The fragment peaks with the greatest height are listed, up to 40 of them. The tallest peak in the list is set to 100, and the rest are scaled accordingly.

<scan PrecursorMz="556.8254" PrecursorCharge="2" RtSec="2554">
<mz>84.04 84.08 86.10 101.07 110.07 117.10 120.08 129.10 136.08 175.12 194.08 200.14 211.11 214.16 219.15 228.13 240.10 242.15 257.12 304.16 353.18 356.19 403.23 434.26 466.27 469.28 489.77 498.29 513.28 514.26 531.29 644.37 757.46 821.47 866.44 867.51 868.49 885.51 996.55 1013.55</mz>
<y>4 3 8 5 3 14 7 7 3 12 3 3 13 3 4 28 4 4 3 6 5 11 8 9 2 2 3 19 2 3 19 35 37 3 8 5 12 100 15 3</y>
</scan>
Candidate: VQQLLQVER, almost certain, 99%
Modifications: none | Elemental formula: C48H85N15O15 | Theoretical neutral mass: 1111.6350 Da | Error: +1.2 ppm | Explained intensity: 83% | Cleavages seen: 7 of 8 | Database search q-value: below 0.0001 | Organism: Toxoplasma gondii
Assignments: 84.04 (imm E-H2O) | 86.10 (imm L/I) | 101.07 (imm Q) | 175.12 (y1) | 200.14 (a2) | 211.11 (b2-NH3) | 214.16 (internal-QL-CO) | 228.13 (b2) | 242.15 (internal-QL) | 257.12 (internal-QQ) | 304.16 (y2) | 356.19 (b3) | 403.23 (y3) | 434.26 (y7-H2O^2+) | 469.28 (b4) | 498.29 (y8-H2O^2+) | 513.28 (y4-H2O) | 514.26 (y4-NH3) | 531.29 (y4) | 644.37 (y5) | 757.46 (y6) | 867.51 (y7-H2O) | 868.49 (y7-NH3) | 885.51 (y7) | 996.55 (y8-NH3)

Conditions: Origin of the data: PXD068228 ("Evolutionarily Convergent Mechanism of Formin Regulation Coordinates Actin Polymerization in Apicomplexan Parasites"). Organism: Toxoplasma gondii ME49. Sample conditions: strain: ME49; extract: in-gel tryptic digest. Digestion protease: trypsin. MS instrument: Orbitrap Eclipse.